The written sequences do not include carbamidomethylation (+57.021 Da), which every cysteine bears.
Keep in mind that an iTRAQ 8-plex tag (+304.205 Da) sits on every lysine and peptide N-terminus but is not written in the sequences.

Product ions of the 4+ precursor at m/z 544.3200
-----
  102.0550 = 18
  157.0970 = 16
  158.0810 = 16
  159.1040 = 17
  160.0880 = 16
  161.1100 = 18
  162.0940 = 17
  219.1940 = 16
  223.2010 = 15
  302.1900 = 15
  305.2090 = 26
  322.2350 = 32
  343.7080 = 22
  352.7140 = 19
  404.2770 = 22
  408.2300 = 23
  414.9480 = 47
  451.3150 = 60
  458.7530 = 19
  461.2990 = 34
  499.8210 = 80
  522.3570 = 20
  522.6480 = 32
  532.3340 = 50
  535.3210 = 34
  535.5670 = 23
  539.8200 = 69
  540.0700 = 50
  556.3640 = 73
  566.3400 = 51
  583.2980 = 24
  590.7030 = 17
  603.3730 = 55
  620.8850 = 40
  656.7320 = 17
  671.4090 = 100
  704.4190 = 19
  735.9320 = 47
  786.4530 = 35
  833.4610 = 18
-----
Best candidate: VGAATETELKDK [probable]
Modified residues: only the fixed ones | Calculated monoisotopic mass: 2173.2722 Da | Precursor error: -9.8 ppm | Explained intensity: 64% | Protein match: 60 kDa chaperonin (PTTT1_LOCUS29181, A0A8J9X3L6) | Residues: 244-255 | Organism: Phaeodactylum tricornutum | Precursor neutral mass: 2173.251 Da | Order not fixed by the main ion series: none
Matched peaks:
- imm(E), 102.0550
- tag ion, 305.2090
- b(1), 404.2770
- y(1), 451.3150
- b(2), 461.2990
- y(3)^2, 499.8210
- b(3), 532.3340
- prec-H2O^4, 539.8200
- prec-NH3^4, 540.0700
- y(4)^2, 556.3640
- y(2), 566.3400
- b(4), 603.3730
- y(5)^2, 620.8850
- y(6)^2, 671.4090
- b(5), 704.4190
- y(7)^2, 735.9320
- y(8)^2, 786.4530
- b(6), 833.4610

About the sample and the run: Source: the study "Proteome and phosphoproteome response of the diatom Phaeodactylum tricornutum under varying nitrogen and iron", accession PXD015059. Species sampled: Phaeodactylum tricornutum. Enzyme: trypsin. Acquisition instrument: LTQ Orbitrap Velos.